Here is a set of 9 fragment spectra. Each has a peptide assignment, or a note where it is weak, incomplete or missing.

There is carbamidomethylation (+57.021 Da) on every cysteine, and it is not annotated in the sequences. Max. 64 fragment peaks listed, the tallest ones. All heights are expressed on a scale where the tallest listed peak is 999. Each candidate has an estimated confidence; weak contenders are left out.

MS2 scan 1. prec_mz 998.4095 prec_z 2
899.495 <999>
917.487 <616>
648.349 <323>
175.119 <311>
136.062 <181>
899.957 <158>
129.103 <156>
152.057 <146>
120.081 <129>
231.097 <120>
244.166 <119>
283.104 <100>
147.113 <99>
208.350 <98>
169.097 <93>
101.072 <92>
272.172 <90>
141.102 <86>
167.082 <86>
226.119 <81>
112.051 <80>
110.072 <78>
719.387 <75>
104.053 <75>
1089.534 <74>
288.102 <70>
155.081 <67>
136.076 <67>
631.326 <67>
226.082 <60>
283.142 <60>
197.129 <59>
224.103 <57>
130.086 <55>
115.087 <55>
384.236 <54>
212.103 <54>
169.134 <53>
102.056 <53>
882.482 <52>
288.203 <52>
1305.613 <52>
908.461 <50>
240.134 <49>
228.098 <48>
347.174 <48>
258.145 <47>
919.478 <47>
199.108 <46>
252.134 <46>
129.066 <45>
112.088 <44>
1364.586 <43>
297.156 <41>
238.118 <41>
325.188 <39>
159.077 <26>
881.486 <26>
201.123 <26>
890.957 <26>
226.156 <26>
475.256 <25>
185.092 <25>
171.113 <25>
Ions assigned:
101.07	imm. Q
102.06	imm. E
104.05	imm. M
112.09	imm. R-NH3
120.08	imm. F
175.12	y1
288.10	b3-H2O
631.33	y5-NH3
648.35	y5
719.39	y6
917.49	y8
1089.53	y10
1305.61	y12
Likeliest peptide: MSSAS[Phospho]FSEGDPTAPTFQR
Confidence: 45%
Next best: MSS[Phospho]ASFSEGDPTAPTFQR - 20%; MS[Phospho]SASFSEGDPTAPTFQR - 20%
The site of the modification is ambiguous.

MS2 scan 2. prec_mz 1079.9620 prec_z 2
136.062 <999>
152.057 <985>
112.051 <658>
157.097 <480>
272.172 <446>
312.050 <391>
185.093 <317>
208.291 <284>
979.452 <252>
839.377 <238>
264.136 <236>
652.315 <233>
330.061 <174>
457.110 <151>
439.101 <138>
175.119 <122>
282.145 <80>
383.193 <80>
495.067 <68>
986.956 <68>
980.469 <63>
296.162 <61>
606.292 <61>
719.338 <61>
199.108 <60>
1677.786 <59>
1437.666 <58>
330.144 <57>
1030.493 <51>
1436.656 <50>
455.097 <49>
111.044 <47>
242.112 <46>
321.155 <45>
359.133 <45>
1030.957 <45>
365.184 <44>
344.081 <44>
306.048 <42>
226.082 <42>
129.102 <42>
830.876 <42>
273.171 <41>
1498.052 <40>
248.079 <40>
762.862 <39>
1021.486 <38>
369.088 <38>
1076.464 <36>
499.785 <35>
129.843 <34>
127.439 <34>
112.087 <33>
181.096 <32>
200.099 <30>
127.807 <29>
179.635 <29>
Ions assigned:
112.09	imm. R-NH3
157.10	a2
175.12	y1
185.09	b2
242.11	int(PGS)
264.14	b3-H2O
272.17	y2
282.15	b3
296.16	int(PPT)
365.18	b4-H2O
383.19	b4
606.29	b7-H2O
652.32	y5
839.38	y15-H3PO4++
979.45	y8
986.96	y18-H3PO4++
1436.66	y12-H3PO4
1437.67	y12-H3PO4 isotope
Likeliest peptide: SPPTPGSPYQS[Phospho]PTEHNEPR as its M+1 isotope
Confidence: 90%
Next best: none
Share of listed intensity explained: 36%
Backbone bonds with an ion: 7 of 18

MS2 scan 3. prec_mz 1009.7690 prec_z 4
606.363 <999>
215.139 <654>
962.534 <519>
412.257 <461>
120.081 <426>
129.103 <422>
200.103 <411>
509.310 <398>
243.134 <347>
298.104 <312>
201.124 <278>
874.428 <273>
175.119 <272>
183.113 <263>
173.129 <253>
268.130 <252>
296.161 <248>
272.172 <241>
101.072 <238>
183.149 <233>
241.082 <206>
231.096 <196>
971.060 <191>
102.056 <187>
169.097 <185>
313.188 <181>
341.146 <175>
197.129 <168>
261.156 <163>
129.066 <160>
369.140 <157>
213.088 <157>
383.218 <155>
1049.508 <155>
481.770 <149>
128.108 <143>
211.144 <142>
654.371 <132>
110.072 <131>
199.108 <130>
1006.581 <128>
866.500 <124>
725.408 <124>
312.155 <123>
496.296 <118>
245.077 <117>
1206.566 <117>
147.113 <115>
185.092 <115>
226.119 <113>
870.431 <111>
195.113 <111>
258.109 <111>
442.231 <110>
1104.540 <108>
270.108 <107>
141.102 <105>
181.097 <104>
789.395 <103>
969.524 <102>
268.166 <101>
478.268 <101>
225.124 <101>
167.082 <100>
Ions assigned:
102.06	imm. E
129.10	y1-H2O
147.11	y1
173.13	a2
183.11	b2-H2O
201.12	b2
268.17	int(VAP)
312.16	b3-H2O
412.26	y4
481.77	y10++
509.31	y5
606.36	y6
874.43	b8
962.53	y10
971.06	y19++
1006.58	y20++
Likeliest peptide: VTETESARPIS[Phospho]SGGVEDEVAPTSPIKLEIPTSAPPPPAK as its M+1 isotope
Confidence: 30%
Next best: VTETESARPISS[Phospho]GGVEDEVAPTSPIKLEIPTSAPPPPAK as its M+1 isotope - 25%
The site of the modification is ambiguous.

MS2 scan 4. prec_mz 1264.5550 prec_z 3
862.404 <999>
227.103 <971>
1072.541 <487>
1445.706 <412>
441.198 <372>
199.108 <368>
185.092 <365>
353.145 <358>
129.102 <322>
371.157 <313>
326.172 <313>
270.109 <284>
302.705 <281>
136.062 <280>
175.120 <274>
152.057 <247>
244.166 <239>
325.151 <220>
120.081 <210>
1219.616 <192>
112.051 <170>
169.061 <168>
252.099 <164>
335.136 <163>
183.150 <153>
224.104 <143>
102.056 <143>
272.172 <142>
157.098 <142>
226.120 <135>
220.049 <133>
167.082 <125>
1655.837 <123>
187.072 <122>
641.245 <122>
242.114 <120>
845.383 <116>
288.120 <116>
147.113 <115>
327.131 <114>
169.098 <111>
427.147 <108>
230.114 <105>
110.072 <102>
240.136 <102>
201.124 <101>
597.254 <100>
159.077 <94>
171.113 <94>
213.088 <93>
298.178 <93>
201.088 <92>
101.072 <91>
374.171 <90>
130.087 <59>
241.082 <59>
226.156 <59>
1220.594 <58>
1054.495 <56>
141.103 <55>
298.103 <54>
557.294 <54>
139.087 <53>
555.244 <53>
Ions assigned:
102.06	a1
110.07	imm. H
120.08	imm. F
159.08	a2
169.06	b2-H2O
175.12	y1
187.07	b2
230.11	int(SAA)
270.11	b3-H2O
288.12	b3
326.17	int(PEV)
371.16	b4-H2O
374.17	y7-H2O++
441.20	int(PEVD)
555.24	int(PEVDN)
597.25	b6-H2O
845.38	y8-NH3
862.40	y8
1072.54	y10
1219.62	y11
1445.71	y13
1655.84	y15
Likeliest peptide: EGTTPEVDNSAAATDAEDHGS[Phospho]PLPEFPIPNSNSSTR as its M+1 isotope
Confidence: 40%
Next best: EGTTPEVDNS[Phospho]AAATDAEDHGSPLPEFPIPNSNSSTR as its M+1 isotope - 10%; EGTTPEVDNSAAAT[Phospho]DAEDHGSPLPEFPIPNSNSSTR as its M+1 isotope - 5%
The site of the modification is ambiguous.

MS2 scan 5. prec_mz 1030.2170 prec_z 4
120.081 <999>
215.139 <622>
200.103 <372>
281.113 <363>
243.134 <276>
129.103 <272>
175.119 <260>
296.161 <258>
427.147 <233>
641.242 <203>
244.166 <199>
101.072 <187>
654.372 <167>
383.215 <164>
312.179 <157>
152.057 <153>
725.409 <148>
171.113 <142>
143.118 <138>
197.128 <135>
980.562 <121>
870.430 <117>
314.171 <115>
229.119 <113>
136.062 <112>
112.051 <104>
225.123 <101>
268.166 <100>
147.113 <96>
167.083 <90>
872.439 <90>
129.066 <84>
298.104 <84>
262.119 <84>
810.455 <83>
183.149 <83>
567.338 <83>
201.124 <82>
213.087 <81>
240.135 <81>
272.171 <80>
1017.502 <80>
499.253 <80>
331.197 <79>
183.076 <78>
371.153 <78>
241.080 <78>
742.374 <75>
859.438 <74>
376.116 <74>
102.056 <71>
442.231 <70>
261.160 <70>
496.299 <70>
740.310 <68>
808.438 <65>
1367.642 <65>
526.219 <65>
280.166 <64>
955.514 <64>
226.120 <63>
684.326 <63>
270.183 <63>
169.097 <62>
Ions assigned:
101.07	imm. Q
102.06	a1
120.08	imm. F
175.12	y1
200.10	int(AQ)
201.12	int(IS)
215.14	a2
225.12	b2-H2O
226.12	int(QP)
243.13	b2
296.16	b3-H2O
312.18	y2
314.17	b3
383.22	y3
442.23	b4
496.30	y4
499.25	int(PTGDK)
567.34	y5
654.37	y6
684.33	y13++
725.41	y7
872.44	y8
955.51	y9-CH4SO
1367.64	y13
Likeliest peptide: EIAQPTGDKTAAQFSVS[Phospho]PSTFQS[Phospho]PISSSSFM[Oxidation]ASALAHR as its M+2 isotope
Confidence: 20%
Next best: EIAQPT[Phospho]GDKTAAQFSVS[Phospho]PSTFQSPISSSSFM[Oxidation]ASALAHR as its M+2 isotope - 10%; EIAQPTGDKT[Phospho]AAQFSVS[Phospho]PSTFQSPISSSSFM[Oxidation]ASALAHR as its M+2 isotope - 5%; EIAQPT[Phospho]GDKTAAQFSVSPSTFQS[Phospho]PISSSSFM[Oxidation]ASALAHR as its M+2 isotope - 5%
The site of the modification is ambiguous.

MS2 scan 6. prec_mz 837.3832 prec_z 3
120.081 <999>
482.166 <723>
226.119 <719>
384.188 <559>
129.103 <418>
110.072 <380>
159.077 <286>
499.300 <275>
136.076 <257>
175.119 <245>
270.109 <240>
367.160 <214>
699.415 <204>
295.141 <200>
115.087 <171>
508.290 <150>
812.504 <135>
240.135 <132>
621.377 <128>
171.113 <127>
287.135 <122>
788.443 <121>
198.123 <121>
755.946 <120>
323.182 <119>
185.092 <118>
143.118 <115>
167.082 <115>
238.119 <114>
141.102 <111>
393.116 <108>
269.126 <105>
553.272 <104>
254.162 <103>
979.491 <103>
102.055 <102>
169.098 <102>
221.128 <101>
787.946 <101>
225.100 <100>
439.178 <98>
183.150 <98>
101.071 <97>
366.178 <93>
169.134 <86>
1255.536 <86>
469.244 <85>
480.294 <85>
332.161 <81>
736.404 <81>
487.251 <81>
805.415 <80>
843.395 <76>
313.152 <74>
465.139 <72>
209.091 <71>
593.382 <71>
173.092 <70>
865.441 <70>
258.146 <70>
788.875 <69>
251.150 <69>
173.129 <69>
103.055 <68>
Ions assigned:
101.07	imm. Q
102.06	imm. E
110.07	imm. H
120.08	imm. F
143.12	a2
159.08	y2-H3PO4
171.11	b2
240.14	int(GLS-H2O)
258.15	int(GLS)
287.14	y3-H3PO4
366.18	int(HID)
384.19	y4-H3PO4
393.12	int(PQS[Phospho])
465.14	y4-NH3
480.29	a5
482.17	y4
508.29	b5
593.38	a6
621.38	b6
736.40	b7
865.44	b8
979.49	b10
Likeliest peptide: LGLSHIDEGGLGFDEKDGSVPQS[Phospho]A as its M+2 isotope
Confidence: 90%
Next best: none
Share of listed intensity explained: 44%
Backbone bonds with an ion: 7 of 23

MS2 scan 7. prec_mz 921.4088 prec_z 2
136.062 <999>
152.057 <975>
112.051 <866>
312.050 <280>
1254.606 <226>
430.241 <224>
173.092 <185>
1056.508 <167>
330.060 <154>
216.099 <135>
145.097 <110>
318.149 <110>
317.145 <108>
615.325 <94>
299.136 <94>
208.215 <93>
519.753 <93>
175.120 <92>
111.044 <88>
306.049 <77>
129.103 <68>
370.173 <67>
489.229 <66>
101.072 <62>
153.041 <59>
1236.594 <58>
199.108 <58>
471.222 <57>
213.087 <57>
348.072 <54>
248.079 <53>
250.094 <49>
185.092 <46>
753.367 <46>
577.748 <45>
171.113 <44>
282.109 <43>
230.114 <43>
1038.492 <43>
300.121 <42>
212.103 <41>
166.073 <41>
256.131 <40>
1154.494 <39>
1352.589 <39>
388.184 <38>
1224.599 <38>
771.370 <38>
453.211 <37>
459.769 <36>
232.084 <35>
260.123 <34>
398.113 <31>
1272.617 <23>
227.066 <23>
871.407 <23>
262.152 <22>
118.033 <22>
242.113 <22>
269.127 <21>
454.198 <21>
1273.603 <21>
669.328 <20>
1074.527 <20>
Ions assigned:
101.07	imm. Q
145.10	a2
173.09	b2
175.12	y1
242.11	b3-H2O
256.13	int(PAS)
260.12	b3
262.15	y2
299.14	int(SQT-H2O)
317.15	int(SQT)
370.17	b4-H2O
388.18	b4
430.24	y4
471.22	b5-H2O
489.23	b5
577.75	y12++
615.33	y7
669.33	b7-H2O
771.37	y9-H3PO4
871.41	b9
1056.51	y12-H3PO4
1154.49	y12
1254.61	y14-H3PO4
1352.59	y14
Likeliest peptide: TASQTPTPSTSS[Phospho]GGAPASR as its M+1 isotope
Confidence: 40%
Next best: TASQTPTPSTS[Phospho]SGGAPASR as its M+1 isotope - 40%; TASQTPTPST[Phospho]SSGGAPASR as its M+1 isotope - 10%; TASQTPTPS[Phospho]TSSGGAPASR as its M+1 isotope - 5%
The site of the modification is ambiguous.

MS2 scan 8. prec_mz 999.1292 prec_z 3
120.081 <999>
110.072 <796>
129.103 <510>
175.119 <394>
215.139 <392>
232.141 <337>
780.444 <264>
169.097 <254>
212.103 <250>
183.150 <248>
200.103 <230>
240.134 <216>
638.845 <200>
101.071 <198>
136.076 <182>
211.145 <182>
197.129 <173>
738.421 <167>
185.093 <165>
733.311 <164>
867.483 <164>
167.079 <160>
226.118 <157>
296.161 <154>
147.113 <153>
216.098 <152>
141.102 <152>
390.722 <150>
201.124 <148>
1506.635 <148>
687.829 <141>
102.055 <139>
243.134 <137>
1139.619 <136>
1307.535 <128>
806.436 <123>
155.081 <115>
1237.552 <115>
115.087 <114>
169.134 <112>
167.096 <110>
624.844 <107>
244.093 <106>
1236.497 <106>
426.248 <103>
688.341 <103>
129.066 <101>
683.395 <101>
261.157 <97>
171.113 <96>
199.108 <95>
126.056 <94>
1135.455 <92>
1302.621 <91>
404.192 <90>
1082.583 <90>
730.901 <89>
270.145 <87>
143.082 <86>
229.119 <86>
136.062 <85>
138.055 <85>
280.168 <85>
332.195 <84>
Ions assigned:
101.07	imm. Q
102.06	imm. E
110.07	imm. H
175.12	y1
232.14	y2
404.19	y4
426.25	b4-H3PO4
638.85	b12-H3PO4++
687.83	b12++
730.90	b14-H3PO4++
733.31	y7
1135.46	y11
1139.62	b11-H3PO4
1236.50	y12
1307.54	y13
1506.64	y15
Likeliest peptide: RSS[Phospho]ISQQTVLGHIAQATGTEDAEEGDGR as its M+2 isotope
Confidence: 30%
Next best: RS[Phospho]SISQQTVLGHIAQATGTEDAEEGDGR as its M+2 isotope - 30%; RSSIS[Phospho]QQTVLGHIAQATGTEDAEEGDGR as its M+2 isotope - 15%; RSSISQQT[Phospho]VLGHIAQATGTEDAEEGDGR as its M+2 isotope - 10%
The site of the modification is ambiguous.

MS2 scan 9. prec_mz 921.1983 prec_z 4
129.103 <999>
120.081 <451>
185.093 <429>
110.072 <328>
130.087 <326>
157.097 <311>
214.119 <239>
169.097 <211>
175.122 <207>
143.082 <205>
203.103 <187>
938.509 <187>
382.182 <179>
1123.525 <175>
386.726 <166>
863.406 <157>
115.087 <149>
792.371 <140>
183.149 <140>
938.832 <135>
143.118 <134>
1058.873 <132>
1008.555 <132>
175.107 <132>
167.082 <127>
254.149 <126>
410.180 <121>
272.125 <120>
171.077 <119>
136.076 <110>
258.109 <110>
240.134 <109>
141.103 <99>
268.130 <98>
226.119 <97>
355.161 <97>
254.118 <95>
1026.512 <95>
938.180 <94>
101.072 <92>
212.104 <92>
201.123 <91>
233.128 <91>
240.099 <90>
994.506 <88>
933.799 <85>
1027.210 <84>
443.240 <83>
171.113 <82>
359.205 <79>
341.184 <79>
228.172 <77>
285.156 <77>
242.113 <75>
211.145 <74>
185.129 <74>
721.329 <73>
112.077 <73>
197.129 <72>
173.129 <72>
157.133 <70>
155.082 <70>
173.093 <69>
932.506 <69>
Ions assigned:
101.07	imm. Q
136.08	imm. Y
175.12	y1
211.15	b2-NH3
228.17	b2
721.33	y6
792.37	y7
863.41	y8
1123.53	y10
Likeliest peptide: VKPS[Phospho]PSSTPGPMSQRVSLDLNKGNPYAAAMESQR as its M+1 isotope
Confidence: 20%
Next best: VKPSPSST[Phospho]PGPMSQRVSLDLNKGNPYAAAMESQR as its M+1 isotope - 10%; VKPSPSSTPGPMSQRVS[Phospho]LDLNKGNPYAAAMESQR as its M+1 isotope - 10%; VKPSPSSTPGPMS[Phospho]QRVSLDLNKGNPYAAAMESQR as its M+1 isotope - 10%
The site of the modification is ambiguous.

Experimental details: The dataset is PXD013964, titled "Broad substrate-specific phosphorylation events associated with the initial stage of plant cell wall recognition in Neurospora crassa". This sample is of Neurospora crassa origin. The protease used was trypsin. The mass spectrometer was Q Exactive.